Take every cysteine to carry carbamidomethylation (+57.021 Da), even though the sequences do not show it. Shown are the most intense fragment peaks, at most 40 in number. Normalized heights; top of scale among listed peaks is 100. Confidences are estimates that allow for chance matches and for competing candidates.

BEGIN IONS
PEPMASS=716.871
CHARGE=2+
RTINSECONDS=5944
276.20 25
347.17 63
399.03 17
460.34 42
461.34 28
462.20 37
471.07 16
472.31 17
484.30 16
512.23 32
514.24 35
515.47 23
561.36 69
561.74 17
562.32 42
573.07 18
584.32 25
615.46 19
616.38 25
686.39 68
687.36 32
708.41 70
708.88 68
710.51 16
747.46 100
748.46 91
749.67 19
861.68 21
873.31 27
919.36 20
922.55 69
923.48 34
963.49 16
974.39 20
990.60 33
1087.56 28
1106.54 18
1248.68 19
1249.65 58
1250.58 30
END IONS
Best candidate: AIGSDEIWTLATR
Certainty: confident, 99%
Monoisotopic mass: 1431.7358 Da
Intensity explained: 31%
Cleavages seen: 6 of 12
Protein's organism: Prymnesium parvum
Order not shown by the fragments: A1-I2, G3-I7, T12-R13
Peak annotations: 747.46 = y6, 561.36 = y5, 686.39 = b7, 347.17 = y3, 460.34 = y4, 687.36 = b7 13C, 1087.56 = y9-NH3, 276.20 = y2, 1248.68 = y11

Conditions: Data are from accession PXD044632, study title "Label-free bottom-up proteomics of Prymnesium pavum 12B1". Origin (species): Prymnesium parvum. Sample details: strain: 12B1; material: lyophilized cell pellet; extract: tryptic peptides (urea/SDS lysate). The digest was prepared with trypsin. MS/MS on Orbitrap Fusion, fragmentation by CID. Fragment m/z values are accurate only to about 0.5.